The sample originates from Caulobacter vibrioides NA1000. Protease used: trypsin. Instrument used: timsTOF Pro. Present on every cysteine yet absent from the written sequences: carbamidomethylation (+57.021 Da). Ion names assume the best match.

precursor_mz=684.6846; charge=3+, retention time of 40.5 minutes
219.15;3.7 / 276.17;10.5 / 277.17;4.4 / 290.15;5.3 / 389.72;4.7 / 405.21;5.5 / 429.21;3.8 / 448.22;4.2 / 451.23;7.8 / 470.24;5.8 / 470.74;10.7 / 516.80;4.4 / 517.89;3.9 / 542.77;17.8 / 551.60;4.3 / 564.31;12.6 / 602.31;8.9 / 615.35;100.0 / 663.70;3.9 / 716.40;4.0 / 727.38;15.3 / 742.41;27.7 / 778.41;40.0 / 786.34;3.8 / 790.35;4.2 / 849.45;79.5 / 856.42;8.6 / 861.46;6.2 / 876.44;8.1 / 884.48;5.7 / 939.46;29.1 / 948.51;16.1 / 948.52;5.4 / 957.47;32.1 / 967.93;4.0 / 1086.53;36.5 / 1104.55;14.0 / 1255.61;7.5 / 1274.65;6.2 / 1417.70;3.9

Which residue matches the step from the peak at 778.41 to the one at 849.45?
The two peaks differ by 71.04; this matches alanine (A), residue mass 71.04.

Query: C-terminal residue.
R (arginine).

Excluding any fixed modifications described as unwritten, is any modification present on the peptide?
Negative.

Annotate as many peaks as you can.
m/z 276.17: y2
m/z 405.21: y3
m/z 615.35: y5
m/z 778.41: y6
m/z 849.45: y7
m/z 948.52: y8
m/z 451.23: b4
m/z 564.31: b5
m/z 727.38: b6
m/z 856.42: b7
m/z 957.47: b8
m/z 1104.55: b9
m/z 602.31: b10++
m/z 1274.65: b11
m/z 939.46: b16++
m/z 470.24: b8-H2O++
m/z 1086.53: b9-H2O

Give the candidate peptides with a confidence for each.
1. IHEAIYETFVAYPLETR [0.99]

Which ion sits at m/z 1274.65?
The ion b11 gives the peak at m/z 1274.65; it corresponds to the first 11 residues (IHEAIYETFVA), charge 1+.

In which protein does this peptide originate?
AlphaE superfamily protein (CCNA_01673, A0A0H3C9Z8), residues 296 to 312.

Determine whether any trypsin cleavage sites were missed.
There are none.